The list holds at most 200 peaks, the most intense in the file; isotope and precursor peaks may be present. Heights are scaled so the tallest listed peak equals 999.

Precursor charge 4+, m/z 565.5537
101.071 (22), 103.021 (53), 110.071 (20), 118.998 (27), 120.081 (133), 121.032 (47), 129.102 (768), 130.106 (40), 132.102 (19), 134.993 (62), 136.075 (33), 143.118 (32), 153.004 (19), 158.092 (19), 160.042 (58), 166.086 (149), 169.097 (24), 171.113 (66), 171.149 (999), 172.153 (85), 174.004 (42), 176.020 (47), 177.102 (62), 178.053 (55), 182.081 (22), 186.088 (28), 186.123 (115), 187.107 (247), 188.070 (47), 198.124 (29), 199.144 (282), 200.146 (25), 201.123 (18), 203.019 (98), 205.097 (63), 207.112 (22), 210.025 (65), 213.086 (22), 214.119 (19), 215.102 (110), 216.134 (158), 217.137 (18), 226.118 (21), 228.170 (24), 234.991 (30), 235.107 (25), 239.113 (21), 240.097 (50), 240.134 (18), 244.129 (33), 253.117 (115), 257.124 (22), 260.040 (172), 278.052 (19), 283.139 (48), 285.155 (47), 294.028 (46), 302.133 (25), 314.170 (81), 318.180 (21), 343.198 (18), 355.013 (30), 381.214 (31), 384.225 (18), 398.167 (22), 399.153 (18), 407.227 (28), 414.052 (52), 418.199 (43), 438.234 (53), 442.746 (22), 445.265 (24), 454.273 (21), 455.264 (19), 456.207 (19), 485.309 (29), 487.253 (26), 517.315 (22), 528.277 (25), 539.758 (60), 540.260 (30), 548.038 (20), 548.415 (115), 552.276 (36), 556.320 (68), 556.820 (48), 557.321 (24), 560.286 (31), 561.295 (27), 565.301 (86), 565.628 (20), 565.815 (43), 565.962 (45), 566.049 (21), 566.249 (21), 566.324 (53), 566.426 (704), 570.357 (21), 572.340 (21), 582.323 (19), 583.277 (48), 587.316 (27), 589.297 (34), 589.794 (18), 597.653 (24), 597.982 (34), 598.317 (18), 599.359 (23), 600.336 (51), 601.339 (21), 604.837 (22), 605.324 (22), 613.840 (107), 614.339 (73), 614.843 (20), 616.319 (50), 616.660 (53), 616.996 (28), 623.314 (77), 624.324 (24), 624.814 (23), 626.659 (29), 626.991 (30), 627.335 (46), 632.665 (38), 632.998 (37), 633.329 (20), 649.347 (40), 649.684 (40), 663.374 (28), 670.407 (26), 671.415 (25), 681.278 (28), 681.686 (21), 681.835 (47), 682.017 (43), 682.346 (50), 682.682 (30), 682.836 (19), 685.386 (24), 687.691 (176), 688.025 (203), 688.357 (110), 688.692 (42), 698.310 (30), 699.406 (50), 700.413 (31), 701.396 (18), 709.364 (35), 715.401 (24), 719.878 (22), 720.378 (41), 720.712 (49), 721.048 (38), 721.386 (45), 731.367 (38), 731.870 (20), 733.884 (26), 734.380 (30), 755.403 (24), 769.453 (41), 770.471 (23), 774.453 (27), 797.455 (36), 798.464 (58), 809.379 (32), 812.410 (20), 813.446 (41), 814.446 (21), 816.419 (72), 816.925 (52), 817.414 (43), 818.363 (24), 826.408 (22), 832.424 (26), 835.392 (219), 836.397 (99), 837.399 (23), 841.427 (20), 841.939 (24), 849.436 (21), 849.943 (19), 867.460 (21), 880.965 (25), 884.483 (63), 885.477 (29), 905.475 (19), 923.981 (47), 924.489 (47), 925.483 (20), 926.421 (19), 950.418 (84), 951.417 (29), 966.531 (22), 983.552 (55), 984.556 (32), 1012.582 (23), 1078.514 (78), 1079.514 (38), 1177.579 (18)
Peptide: VVDVSKGIVNAVKDPDANGKSF, 99%
Modifications: none; Molecular formula: C99H163N27O33; Theoretical neutral mass: 2258.1907 Da; Explained intensity: 46%; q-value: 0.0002; Organism: Homo sapiens; Observed mass: 2258.186 Da
Peak assignments:
171.149 a2+
199.144 b2+
187.107 int(VS)
835.392 y8+
688.025 y20+++ M+1
687.691 y20+++
216.134 int(SK)
166.086 y1+
120.081 Imm-F
186.123 int(KG)
253.117 y2+
688.357 y20+++ M+2
215.102 int(VD)
836.397 y8+ M+1
172.153 a2+ M+1
950.418 y9+
314.170 b3+
1078.514 y10+
623.314 y6+
816.419 y16++
171.113 int(GI)
539.758 y10++
798.464 b8+
438.234 y4+
816.925 y16++ M+1
616.319 y18+++
583.277 int(PDANGK)
923.981 y18++
681.835 y13++
924.489 y18++ M+1
285.155 int(VNA)
418.199 y8++
688.692 y20+++ M+3
649.347 y19+++
649.684 y19+++ M+1
731.367 y14++
1079.514 y10+ M+1
552.276 y5+
589.297 y11++
244.129 int(KD)
143.118 int(GI-CO)
381.214 y3+
540.260 y10++ M+1
951.417 y9+ M+1
198.124 int(SK-H2O)
186.088 int(NA)
587.316 y17+++
200.146 b2+ M+1
302.133 int(DVS)
235.107 y2-H2O+
169.097 int(VS-H2O)
685.386 b7+
228.170 int(VK)
818.363 y8-NH3+
770.471 a8+
837.399 y8+ M+2
624.814 y12++
398.167 int(PDAN)
213.086 int(DP)
731.870 y14++ M+1
158.092 int(NA-CO)
456.207 int(KDPD)
214.119 int(VN)
343.198 b7++
589.794 y11++ M+1
217.137 int(SK) M+1
1177.579 y11+
384.225 int(GIVN)

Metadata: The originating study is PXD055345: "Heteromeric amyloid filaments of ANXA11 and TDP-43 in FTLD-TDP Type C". The sample was prepared from Homo sapiens. Sample details: material: prefrontal cortex, sarkosyl-insoluble filament extract; clinical group: FTLD-TDP type C; extract: sarkosyl-insoluble, chymotrypsin digest; fraction: 1. Cleaved with chymotrypsin. Which instrument and fragmentation? Q Exactive Plus and HCD.